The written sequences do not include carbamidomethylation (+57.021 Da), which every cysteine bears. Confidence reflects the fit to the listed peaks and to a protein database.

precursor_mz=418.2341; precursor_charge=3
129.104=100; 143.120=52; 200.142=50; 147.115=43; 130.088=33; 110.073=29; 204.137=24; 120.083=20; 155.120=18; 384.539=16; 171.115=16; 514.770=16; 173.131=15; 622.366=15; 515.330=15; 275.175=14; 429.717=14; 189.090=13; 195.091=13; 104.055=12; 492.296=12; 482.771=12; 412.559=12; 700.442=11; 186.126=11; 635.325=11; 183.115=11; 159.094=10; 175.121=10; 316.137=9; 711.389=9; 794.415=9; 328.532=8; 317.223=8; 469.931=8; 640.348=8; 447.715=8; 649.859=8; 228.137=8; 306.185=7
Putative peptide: no reliable match
Precursor neutral mass: 1251.680 Da

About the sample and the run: The sample was digested using trypsin. Instrument and fragmentation method: Q Exactive HF-X, HCD.